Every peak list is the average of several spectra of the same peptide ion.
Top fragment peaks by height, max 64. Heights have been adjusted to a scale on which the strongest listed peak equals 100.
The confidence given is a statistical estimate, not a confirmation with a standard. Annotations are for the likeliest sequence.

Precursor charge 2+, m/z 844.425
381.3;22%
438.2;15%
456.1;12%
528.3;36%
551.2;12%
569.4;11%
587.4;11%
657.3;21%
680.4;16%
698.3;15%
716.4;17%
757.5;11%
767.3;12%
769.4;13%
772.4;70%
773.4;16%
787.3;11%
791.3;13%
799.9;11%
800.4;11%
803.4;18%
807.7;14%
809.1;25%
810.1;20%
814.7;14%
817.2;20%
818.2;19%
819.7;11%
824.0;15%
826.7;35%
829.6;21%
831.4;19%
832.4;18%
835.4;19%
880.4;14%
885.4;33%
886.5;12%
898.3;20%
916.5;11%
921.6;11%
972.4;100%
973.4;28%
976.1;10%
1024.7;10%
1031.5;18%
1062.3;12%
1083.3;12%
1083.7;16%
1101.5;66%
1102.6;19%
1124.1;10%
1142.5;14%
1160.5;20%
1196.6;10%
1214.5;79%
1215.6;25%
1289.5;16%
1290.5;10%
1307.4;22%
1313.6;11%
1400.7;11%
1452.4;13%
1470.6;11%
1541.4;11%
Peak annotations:
- y3 +YAK, 381.3
- y4 +F, 528.3
- y5 +E, 657.3
- y6 +D, 772.4
- y7 +I, 885.4
- y8 +S, 972.4
- y9 +E, 1101.5
- y9²⁺, 551.2
- y10 +L, 1214.5
- y11 +V, 1313.6
- y12 +S, 1400.7
- y13²⁺ +L, 757.5
- b6, 587.4
- b7 +E, 716.4
- b8 +S, 803.4
- b9 +I, 916.5
- b10 +D, 1031.5
- b11 +E, 1160.5
- b13 +FY, 1470.6
- y10-H2O, 1196.6
- b6-H2O, 569.4
- b7-H2O, 698.3
- b11-H2O, 1142.5
- p-H2O²⁺, 835.4
- y6 13C, 773.4
- y7 13C, 886.5
- y8 13C, 973.4
- y9 13C, 1102.6
- y10 13C, 1215.6
Sequence: SSLSVLESIDEFYAK
Match confidence: 99%
PTMs: none; Monoisotopic mass: 1686.8352 Da; Matched intensity: 58%; Bond coverage: 12 of 14; Species: Schizosaccharomyces pombe; Order not shown by the fragments: A14-K15

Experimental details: Sample organism: Schizosaccharomyces pombe. Fragmentation method: CID. Expect fragment mass errors of up to 0.5 m/z.